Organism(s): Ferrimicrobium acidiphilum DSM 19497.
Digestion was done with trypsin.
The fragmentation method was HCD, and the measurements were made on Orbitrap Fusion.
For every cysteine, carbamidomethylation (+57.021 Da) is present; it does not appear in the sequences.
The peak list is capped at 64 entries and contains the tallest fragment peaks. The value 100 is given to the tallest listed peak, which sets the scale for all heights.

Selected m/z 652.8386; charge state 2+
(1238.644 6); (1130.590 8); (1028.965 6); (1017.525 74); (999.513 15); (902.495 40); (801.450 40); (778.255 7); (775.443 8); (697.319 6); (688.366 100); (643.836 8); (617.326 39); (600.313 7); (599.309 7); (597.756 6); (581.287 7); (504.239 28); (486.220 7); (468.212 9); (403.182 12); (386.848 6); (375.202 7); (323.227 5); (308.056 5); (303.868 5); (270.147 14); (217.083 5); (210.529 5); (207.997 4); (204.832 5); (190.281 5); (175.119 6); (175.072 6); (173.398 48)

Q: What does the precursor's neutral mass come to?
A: The value is 1303.663 Da, the product of (m/z − 1.00728) and 2.

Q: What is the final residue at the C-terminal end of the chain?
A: That is arginine (R).

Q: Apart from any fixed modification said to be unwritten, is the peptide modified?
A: No, nothing to report.

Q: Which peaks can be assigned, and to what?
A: 175.119 [y1] | 375.202 [y3] | 688.366 [y6] | 902.495 [y8] | 1017.525 [y9] | 1130.590 [y10] | 175.072 [b2] | 403.182 [b4] | 504.239 [b5] | 617.326 [b6] | 801.450 [b8] | 999.513 [y9-H2O] | 600.313 [y11-H2O^2] | 270.147 [b3-H2O] | 486.220 [b5-H2O] | 599.309 [b6-H2O] | 643.836 [precursor-H2O^2] | 217.083 [internal-DT]

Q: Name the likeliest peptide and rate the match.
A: SSIDTIAIEAER 0.99

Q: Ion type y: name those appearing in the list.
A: y1, y3, y6, y8, y9 and y10.

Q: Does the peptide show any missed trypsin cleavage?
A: No.